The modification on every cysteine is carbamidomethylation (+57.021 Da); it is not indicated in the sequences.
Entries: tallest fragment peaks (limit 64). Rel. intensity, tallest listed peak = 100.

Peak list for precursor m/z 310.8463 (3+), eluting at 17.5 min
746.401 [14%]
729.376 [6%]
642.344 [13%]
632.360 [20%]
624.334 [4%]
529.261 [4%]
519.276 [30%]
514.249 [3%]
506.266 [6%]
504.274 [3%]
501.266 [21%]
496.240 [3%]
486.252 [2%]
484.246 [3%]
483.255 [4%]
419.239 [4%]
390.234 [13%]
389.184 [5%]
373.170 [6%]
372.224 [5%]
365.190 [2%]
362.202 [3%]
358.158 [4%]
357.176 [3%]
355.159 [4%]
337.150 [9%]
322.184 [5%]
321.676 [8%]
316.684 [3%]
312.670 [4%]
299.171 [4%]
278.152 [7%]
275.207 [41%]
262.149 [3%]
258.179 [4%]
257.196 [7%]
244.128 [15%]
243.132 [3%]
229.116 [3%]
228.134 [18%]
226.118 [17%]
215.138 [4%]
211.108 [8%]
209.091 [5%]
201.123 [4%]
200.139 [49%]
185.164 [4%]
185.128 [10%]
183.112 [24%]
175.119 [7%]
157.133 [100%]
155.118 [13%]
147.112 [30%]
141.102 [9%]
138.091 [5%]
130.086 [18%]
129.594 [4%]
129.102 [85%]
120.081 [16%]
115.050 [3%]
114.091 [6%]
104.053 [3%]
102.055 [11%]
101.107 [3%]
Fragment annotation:
y1	147.112
y2	275.207
y3	390.234
y4	519.276
y5	632.360
y5++	316.684
y6	746.401
b2	185.128
b3	299.171
y1-H2O	129.102
y1-NH3	130.086
y2-H2O	257.196
y2-NH3	258.179
y2-NH3++	129.594
y3-H2O	372.224
y4-H2O	501.266
y6-NH3	729.376
y6-NH3++	365.190
a2	157.133
internal IN-CO	200.139
internal LE-CO	215.138
internal IN	228.134
internal LE	243.132
internal DK	244.128
internal EDK-H2O	355.159
internal NLE	357.176
internal LED	358.158
internal EDK	373.170
internal LEDK	486.252
imm(K)	101.107
imm(E)	102.055
Match: AINLEDKK
Confidence in the match: very high
Not ruled out: none
PTMs: none
Elemental formula: C40H71N11O14
Monoisotopic mass: 929.5182 Da
Precursor mass error: -1.2 ppm
Share of listed intensity explained: 71%
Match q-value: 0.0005
Neutral mass: 929.517 Da

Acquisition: The peptides result from digestion with trypsin. MS/MS acquired on Q Exactive.